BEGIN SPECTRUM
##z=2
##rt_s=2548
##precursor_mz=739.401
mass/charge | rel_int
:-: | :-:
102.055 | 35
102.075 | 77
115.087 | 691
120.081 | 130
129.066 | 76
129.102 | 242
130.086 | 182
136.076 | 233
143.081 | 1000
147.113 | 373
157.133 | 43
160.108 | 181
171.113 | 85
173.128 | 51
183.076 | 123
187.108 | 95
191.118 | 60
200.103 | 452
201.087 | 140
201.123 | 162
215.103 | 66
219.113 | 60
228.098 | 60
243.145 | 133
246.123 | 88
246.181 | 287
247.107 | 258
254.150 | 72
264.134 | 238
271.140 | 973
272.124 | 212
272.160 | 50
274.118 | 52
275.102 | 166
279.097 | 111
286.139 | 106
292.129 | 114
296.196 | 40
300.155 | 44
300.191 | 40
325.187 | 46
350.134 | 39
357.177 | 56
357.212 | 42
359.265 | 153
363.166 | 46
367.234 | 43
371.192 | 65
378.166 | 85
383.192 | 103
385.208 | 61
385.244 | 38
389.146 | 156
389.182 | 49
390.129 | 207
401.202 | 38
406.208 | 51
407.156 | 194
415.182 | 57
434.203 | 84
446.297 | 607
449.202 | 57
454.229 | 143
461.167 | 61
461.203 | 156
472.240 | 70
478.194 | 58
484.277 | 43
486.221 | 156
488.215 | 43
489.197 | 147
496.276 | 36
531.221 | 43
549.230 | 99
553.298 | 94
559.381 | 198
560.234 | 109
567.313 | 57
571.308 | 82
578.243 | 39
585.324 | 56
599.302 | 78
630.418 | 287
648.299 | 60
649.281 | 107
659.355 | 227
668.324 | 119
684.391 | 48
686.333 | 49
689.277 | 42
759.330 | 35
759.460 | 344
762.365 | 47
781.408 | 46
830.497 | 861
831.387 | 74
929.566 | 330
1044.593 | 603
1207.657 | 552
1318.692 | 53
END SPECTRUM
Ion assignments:
m/z 147.11: y1+
m/z 246.18: y2+
m/z 359.27: y3+
m/z 446.30: y4+
m/z 559.38: y5+
m/z 630.42: y6+
m/z 759.46: y7+
m/z 830.50: y8+
m/z 929.57: y9+
m/z 1044.59: y10+
m/z 1207.66: y11+
m/z 143.08: b2+
m/z 271.14: b3+
m/z 434.20: b4+
m/z 549.23: b5+
m/z 648.30: b6+
m/z 129.10: y1-H2O+
m/z 130.09: y1-NH3+
m/z 1318.69: y12-NH3+
m/z 659.36: y12-H2O++
m/z 531.22: b5-H2O+
m/z 115.09: a2+
m/z 243.15: a3+
m/z 406.21: a4+
m/z 171.11: VA internal
m/z 173.13: IS-CO internal
m/z 183.08: AE-H2O internal
m/z 187.11: DV-CO internal
m/z 200.10: AQ internal
m/z 201.09: AE internal
m/z 201.12: IS internal
m/z 215.10: DV internal
m/z 254.15: AIS-H2O internal
m/z 264.13: QY-CO internal
m/z 272.12: AEA internal
m/z 272.16: AIS internal
m/z 279.10: YD internal
m/z 286.14: DVA internal
m/z 292.13: QY internal
m/z 300.16: VAE internal
m/z 300.19: SLV internal
m/z 363.17: AQY internal
m/z 371.19: VAEA internal
m/z 378.17: YDV internal
m/z 385.21: AEAI internal
m/z 385.24: AISL internal
m/z 401.20: EAIS internal
m/z 407.16: QYD internal
m/z 415.18: DVAE internal
m/z 449.20: YDVA internal
m/z 478.19: AQYD internal
m/z 102.06: Imm-E
m/z 136.08: Imm-Y
Rank 1: AAQYDVAEAISLVK
Certainty: high
Could also be: none close
Chemical formula: C66H108N16O22
Calculated mass: 1476.7824 Da
Cleavages seen: 12 of 13
Precursor neutral mass: 1476.787 Da

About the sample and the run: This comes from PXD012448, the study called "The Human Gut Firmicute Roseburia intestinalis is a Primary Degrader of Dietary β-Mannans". This one is from Roseburia intestinalis L1-82. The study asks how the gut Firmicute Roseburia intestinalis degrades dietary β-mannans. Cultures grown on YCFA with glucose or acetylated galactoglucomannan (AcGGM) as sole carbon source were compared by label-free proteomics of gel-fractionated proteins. Recorded for this sample: strain: L1-82; genome: PRJNA30005; medium: YCFA with 0.5% acetylated galactoglucomannan; time: mid-exponential phase. Digestion: trypsin. Note that the data were acquired on Q Exactive with HCD fragmentation.